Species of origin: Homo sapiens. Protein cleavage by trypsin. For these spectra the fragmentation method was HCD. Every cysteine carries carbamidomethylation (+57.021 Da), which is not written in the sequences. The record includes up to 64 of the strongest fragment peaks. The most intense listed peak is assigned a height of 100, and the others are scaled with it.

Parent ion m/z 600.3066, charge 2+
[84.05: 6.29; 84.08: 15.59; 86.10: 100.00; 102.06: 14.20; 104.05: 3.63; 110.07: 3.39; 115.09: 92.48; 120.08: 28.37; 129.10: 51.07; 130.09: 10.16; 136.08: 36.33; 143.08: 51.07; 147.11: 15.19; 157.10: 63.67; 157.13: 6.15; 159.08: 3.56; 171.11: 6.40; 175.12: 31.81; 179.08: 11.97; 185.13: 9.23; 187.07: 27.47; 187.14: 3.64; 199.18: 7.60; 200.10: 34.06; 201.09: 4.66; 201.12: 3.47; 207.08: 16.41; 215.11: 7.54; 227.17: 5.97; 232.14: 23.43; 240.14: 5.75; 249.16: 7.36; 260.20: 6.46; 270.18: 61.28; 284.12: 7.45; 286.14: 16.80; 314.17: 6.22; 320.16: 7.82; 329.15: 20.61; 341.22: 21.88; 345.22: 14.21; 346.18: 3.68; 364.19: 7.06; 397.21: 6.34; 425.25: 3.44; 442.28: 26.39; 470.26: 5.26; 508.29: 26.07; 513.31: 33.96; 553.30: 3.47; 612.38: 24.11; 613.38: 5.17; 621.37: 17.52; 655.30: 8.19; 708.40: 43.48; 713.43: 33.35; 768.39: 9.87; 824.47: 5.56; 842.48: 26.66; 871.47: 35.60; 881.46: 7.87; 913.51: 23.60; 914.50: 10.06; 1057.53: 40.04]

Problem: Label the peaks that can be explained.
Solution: 84.05 = imm. E-H2O, 86.10 = imm. L/I, 102.06 = imm. E, 115.09 = a1, 136.08 = imm. Y, 143.08 = b1, 159.08 = GE-CO internal, 171.11 = IG internal, 175.12 = y1, 187.07 = GE internal, 200.10 = b2, 201.12 = SL internal, 215.11 = y2-NH3, 232.14 = y2, 329.15 = b3, 345.22 = y3, 346.18 = YSL-H2O internal, 364.19 = YSL internal, 508.29 = y4, 621.37 = y5, 708.40 = y6, 871.47 = y7, 1057.53 = y9

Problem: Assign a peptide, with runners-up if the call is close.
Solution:
#1 [Carbamyl]-VGEYSLYIGR: 99%